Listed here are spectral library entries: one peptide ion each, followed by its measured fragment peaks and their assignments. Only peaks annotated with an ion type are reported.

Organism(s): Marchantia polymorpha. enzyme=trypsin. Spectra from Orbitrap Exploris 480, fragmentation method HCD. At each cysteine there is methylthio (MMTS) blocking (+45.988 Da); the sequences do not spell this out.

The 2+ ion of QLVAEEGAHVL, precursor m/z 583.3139
129.0656 <1100> [internal GA] 143.1175 <1130> [internal VA-CO] 171.1123 <1045> [internal VA] 173.0915 <899> [internal AE-CO]
201.0868 <1686> [internal AE] 209.1027 <613> [internal AH] 209.1395 <1059> [internal HV-CO] 214.1545 <10000> [a2]
224.1388 <3789> [b2-H2O] 225.1230 <1298> [b2-NH3] 231.1696 <740> [y2] 237.1342 <2771> [internal HV]
242.1494 <4503> [b2] 266.1240 <1520> [internal GAH] 323.2072 <1257> [b3-H2O] 324.1912 <4592> [b3-NH3]
341.2176 <1847> [b3] 365.1922 <1332> [internal GAHV] 368.2284 <4057> [y3] 395.1670 <1334> [internal EGAH]
395.2271 <683> [b4-NH3] 439.2656 <641> [y4] 459.2264 <3977> [b9-H2O^2] 496.2867 <2282> [y5]
607.3221 <844> [y6-H2O] 625.3287 <2343> [y6] 709.3515 <1152> [b7-H2O] 736.3601 <1085> [y7-H2O]
754.3718 <2719> [y7] 780.3854 <4991> [b8-H2O] 807.4022 <835> [y8-H2O] 825.4078 <6418> [y8]
906.4675 <591> [y9-H2O] 917.4494 <611> [b9-H2O] 924.4775 <3527> [y9]
P(correct): 0.99

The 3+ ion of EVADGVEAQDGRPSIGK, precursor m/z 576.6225
129.1021 <3567> [y1-H2O] 147.1127 <1065> [y1] 201.1231 <10000> [a2] 204.1339 <2607> [y2]
211.1076 <1794> [b2-H2O] 229.1178 <2687> [b2] 244.0925 <2816> [internal ADG] 272.1231 <1123> [internal DGV]
282.1443 <1162> [b3-H2O] 454.1930 <899> [b5-H2O] 479.2590 <921> [y9^2] 501.3026 <1625> [y5]
514.7767 <2411> [y10^2] 570.2923 <2047> [y11-H2O^2] 579.2983 <3865> [y11^2] 657.3447 <2824> [y13^2]
714.4244 <3244> [y7] 714.8558 <1735> [y14^2] 750.3743 <1825> [y15^2] 829.4519 <3678> [y8]
940.4843 <822> [y9-NH3] 957.5101 <2967> [y9] 1028.5464 <4175> [y10] 1157.5890 <3873> [y11]
P(correct): 0.99

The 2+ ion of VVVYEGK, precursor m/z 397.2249
129.1020 <1570> [y1-H2O] 130.0860 <595> [y1-NH3] 136.0754 <1373> [imm Y] 147.1125 <1029> [y1]
171.1489 <10000> [a2] 186.1234 <735> [y2-H2O] 187.0713 <106> [internal EG] 187.1071 <193> [y2-NH3]
199.1437 <3032> [b2] 204.1339 <4800> [y2] 235.1436 <1709> [internal VY-CO] 263.1384 <1461> [internal VY]
265.1177 <371> [internal YE-CO] 293.1124 <699> [internal YE] 315.1656 <2839> [y3-H2O] 333.1761 <3059> [y3]
350.1338 <334> [internal YEG] 362.2075 <259> [internal VVY] 392.1808 <311> [internal VYE] 449.2014 <192> [internal VYEG]
478.2279 <160> [y4-H2O] 491.2494 <135> [internal VVYE] 496.2390 <3682> [y4] 577.2971 <201> [y5-H2O]
595.3072 <5229> [y5] 694.3761 <1621> [y6]
P(correct): 0.99

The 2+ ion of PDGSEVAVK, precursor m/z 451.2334
129.1019 <3440> [y1-H2O] 130.0860 <3943> [y1-NH3] 143.1176 <384> [internal VA-CO] 145.0605 <308> [internal GS]
147.1125 <6240> [y1] 171.1125 <538> [internal VA] 185.0917 <4497> [a2] 199.0710 <285> [internal SE-H2O]
201.1232 <462> [internal EV-CO] 213.0865 <3103> [b2] 217.0816 <299> [internal SE] 228.1702 <472> [y2-H2O]
229.1180 <306> [internal EV] 242.0770 <423> [internal DGS-H2O] 246.1806 <2786> [y2] 256.0924 <537> [internal GSE-H2O]
260.0872 <506> [internal DGS] 270.1079 <1298> [b3] 274.1027 <923> [internal GSE] 300.1549 <365> [internal EVA]
316.1497 <496> [internal SEV] 317.2176 <3411> [y3] 339.1292 <574> [b4-H2O] 357.1393 <743> [b4]
373.1709 <1033> [internal GSEV] 387.1862 <487> [internal SEVA] 389.1293 <1429> [internal DGSE] 416.2858 <1401> [y4]
442.2279 <465> [p-H2O^2] 458.1879 <373> [a5] 468.1717 <1194> [b5-H2O] 486.1820 <2255> [b5]
545.3279 <621> [y5] 567.2399 <573> [b6-H2O] 585.2499 <2103> [b6] 628.2927 <1235> [a7]
632.3603 <573> [y6] 638.2762 <837> [b7-H2O] 656.2865 <1580> [b7] 689.3813 <4758> [y7]
786.3977 <771> [y8-H2O] 804.4079 <10000> [y8]
P(correct): 0.99

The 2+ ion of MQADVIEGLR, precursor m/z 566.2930
158.0924 <327> [y1-NH3] 172.1078 <198> [internal QA-CO] 175.1190 <874> [y1] 185.1645 <461> [internal VI-CO]
200.1029 <278> [internal QA] 213.1592 <203> [internal VI] 232.1109 <290> [a2] 243.0792 <1367> [b2-NH3]
260.1060 <3169> [b2] 286.1394 <308> [internal ADV] 315.1285 <240> [internal QAD] 328.1970 <220> [y3-NH3]
331.1426 <568> [b3] 345.2235 <1819> [y3] 399.2226 <163> [internal ADVI] 446.1692 <366> [b4]
457.2387 <298> [y4-NH3] 474.2659 <1241> [y4] 491.7681 <1479> [y9-H2O^2] 587.3497 <2529> [y5]
686.4175 <3135> [y6] 801.4454 <3330> [y7] 872.4816 <10000> [y8] 982.5331 <191> [y9-H2O]
983.5125 <2369> [y9-NH3] 1000.5405 <1451> [y9]
P(correct): 0.99